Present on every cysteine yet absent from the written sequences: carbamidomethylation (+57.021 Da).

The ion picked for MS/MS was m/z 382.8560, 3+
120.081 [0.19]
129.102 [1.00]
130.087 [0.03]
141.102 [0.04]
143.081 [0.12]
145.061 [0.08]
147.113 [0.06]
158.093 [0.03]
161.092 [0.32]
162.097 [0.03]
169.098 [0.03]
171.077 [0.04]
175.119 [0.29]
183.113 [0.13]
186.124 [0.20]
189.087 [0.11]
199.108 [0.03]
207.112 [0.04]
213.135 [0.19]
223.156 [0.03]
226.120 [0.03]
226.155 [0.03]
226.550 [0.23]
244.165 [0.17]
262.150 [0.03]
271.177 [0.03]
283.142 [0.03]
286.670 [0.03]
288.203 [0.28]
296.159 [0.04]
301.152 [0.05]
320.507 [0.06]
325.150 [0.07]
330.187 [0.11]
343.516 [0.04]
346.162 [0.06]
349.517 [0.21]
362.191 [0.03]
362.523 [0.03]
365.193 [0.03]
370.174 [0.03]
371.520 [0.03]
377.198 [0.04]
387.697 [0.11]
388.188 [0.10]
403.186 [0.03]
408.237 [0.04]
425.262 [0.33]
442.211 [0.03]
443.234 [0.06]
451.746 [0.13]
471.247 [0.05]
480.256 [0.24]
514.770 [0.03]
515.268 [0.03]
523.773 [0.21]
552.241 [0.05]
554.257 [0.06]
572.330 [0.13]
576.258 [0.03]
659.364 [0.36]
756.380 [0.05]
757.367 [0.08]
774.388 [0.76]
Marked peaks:
175.119  y1+ +R
262.150  y2+ +S
554.257  y4+ +YE
346.162  y5++ +H
403.186  y6++ +N
158.093  y1-NH3+
370.174  b6-NH3++
Match: EVLNHYESR [probable, 90%]
Modified residues: none
Calculated monoisotopic mass: 1145.5465 Da
Precursor mass error: -0.3 ppm
Explained intensity: 7%
Source protein: Uncharacterized protein (FOMPIDRAFT_1132135, S8DQM1)
Position in protein: 19-27
Probable co-eluting peptide: TSGKDSFHLR, 3+, precursor 383.20. Ions: b2+ 189.087, y2+ 288.203, y3+ 425.262, y4+ 572.330, b6+ 576.258, y5+ 659.364, y6+ 774.388

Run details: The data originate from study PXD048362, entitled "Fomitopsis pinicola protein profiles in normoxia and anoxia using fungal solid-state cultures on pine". The sample analysed here came from Fomitopsis pinicola. Digestion enzyme: trypsin. Note that the instrument was Orbitrap Exploris 480.